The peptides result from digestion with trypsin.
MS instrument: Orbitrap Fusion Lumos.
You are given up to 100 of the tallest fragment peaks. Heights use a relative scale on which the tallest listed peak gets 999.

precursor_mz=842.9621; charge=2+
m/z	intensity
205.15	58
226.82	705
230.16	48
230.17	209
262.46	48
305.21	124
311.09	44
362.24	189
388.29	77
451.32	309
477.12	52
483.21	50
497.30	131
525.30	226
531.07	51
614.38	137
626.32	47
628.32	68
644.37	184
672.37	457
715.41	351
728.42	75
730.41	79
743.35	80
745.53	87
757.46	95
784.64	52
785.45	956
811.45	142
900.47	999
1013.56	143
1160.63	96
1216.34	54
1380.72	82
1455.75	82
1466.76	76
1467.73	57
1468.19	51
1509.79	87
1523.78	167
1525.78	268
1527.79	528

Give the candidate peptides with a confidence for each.
[TMTpro]-GYFIN[Deamidated]GNYK[TMTpro]
Est. probability: 0.95

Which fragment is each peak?
y1+ at 451.32, y2+ at 614.38, y3+ at 728.42, y6+ at 1013.56, y7+ at 1160.63, b1+ at 362.24, b2+ at 525.30, b3+ at 672.37, b4+ at 785.45, b5+ at 900.47, a2+ at 497.30, a3+ at 644.37, a4+ at 757.46, whole tag at 305.21

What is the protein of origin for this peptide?
Putative TPR domain protein (Bd0123, Q6MRG2), residues 14 to 22.

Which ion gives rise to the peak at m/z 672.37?
The annotation at m/z 672.37 is b3+, which stands for the first 3 residues (GYF), charge 1+.

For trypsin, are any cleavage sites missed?
It has none.

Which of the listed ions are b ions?
b1, b2, b3, b4 and b5.